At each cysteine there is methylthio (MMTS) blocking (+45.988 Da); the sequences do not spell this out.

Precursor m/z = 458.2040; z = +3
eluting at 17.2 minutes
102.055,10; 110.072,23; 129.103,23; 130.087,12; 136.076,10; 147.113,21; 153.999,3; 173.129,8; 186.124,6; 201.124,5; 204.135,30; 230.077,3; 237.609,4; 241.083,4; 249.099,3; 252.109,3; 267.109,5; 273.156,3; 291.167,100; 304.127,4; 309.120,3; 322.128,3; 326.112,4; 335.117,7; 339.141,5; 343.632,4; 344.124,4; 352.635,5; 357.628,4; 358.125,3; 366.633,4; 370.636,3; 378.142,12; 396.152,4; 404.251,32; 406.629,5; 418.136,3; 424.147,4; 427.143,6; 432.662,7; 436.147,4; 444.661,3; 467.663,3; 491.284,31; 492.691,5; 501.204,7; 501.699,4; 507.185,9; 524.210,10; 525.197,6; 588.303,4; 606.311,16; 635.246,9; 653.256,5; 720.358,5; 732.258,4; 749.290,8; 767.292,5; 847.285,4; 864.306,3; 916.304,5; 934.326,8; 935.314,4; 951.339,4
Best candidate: EEHEQNDSISGK, very strong, 99%
Modifications: none; Molecular formula: C54H85N17O25; Protein: PHD finger protein 3 (PHF3, Q92576); Location: 292-303; Taxon: Homo sapiens; Order not shown by the fragments: E1-H3
Matched peaks:
y(3) 291.167
y(4) 404.251
y(5) 491.284
y(2) 204.135
y(1)-H2O 129.103
Imm-H 110.072
y(1) 147.113
y(6) 606.311
b(3)-H2O 378.142
y(1)-NH3 130.087
a(1) 102.055
int(EHEQ) 524.210
b(4)-H2O 507.185
b(5)-H2O 635.246
b(6)-H2O 749.290
int(SI-CO) 173.129
b(7)-H2O²⁺ 432.662
b(4) 525.197
y(2)-H2O 186.124
b(5) 653.256
int(EH) 267.109
int(SI) 201.124
y(7) 720.358
b(6) 767.292
b(8)-H2O 951.339
b(2)-H2O 241.083
y(6)-H2O 588.303
b(3) 396.152
y(3)-H2O 273.156
int(ND) 230.077
b(7)-H2O 864.306
int(EH-H2O) 249.099

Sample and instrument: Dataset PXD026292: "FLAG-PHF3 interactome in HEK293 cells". The sample was obtained from Homo sapiens. The proteins were cleaved with trypsin. Setup: Q Exactive, HCD.